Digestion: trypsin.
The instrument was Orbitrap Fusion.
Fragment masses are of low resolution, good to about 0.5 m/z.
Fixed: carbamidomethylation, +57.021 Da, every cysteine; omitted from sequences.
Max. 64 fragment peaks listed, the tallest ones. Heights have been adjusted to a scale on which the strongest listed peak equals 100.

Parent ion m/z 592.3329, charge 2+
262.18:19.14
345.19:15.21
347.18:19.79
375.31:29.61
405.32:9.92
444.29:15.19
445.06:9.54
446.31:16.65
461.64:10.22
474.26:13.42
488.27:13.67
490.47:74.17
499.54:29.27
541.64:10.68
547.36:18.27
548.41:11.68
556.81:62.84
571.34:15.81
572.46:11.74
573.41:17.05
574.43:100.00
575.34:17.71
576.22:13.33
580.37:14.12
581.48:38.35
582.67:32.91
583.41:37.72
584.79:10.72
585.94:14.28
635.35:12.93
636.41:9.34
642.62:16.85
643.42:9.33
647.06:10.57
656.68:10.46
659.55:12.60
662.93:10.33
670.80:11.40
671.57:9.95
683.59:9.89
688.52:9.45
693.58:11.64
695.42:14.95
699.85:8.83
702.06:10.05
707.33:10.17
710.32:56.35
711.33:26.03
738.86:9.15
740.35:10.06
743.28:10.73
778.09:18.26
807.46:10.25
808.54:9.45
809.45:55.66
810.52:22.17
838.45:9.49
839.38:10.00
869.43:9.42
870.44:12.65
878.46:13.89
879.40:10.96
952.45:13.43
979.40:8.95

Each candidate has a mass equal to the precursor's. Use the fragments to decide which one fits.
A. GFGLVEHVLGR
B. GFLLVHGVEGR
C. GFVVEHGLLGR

GFGLVEHVLGR, labeled A.

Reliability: 0.99
Annotated peaks:
ion	m/z
y3	345.19
y4	444.29
y5	581.48
y6	710.32
y7	809.45
y9	979.40
y9++	490.47
b3	262.18
b4	375.31
b5	474.26
b7	740.35
b8	839.38
b9	952.45
a4	347.18
p-H2O++	583.41
y6 isotope	711.33
y7 isotope	810.52